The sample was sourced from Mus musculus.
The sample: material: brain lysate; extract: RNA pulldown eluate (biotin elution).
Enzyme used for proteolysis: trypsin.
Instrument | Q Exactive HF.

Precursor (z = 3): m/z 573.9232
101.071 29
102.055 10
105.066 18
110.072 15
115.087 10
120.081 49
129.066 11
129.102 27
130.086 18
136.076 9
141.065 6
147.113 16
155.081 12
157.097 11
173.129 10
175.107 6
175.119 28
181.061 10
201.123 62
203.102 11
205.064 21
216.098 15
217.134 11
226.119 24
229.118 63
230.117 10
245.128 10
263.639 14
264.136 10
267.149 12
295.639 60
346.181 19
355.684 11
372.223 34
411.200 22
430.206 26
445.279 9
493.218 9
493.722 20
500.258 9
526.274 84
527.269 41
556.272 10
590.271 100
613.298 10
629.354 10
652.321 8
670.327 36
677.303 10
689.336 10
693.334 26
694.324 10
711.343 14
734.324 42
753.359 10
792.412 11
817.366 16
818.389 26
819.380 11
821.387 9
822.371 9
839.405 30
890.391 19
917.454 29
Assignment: FPQGPPSQM(ox)GSPM(ox)GNR (prob. 98%)
Modified residues: oxidation on M9 and oxidation on M13
Formula: C71H110N22O24S2
Mass error: -1.6 ppm
Matched intensity: 47%
Cleavages seen: 10 of 15
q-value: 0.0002
Protein match: Paraspeckle component 1 (Pspc1, Q8R326)
Species: Mus musculus
Precursor neutral mass: 1718.748 Da
Order not fixed by the main ion series: F1-P2, Q3-G4, P5-S7, G14-N15
What each peak is: 590.271 [y5], 526.274 [y5-CH4SO], 295.639 [y5²⁺], 120.081 [imm. F], 734.324 [y7], 670.327 [y7-CH4SO], 839.405 [b8], 101.071 [imm. Q], 175.119 [y1], 430.206 [b4], 693.334 [b7-H2O], 346.181 [y3], 817.366 [y8-CH4SO], 711.343 [b7], 263.639 [y5-CH4SO²⁺], 217.134 [a2], 245.128 [b2], 677.303 [y6], 694.324 [b7-NH3], 821.387 [b8-H2O], 822.371 [b8-NH3], 493.218 [y4]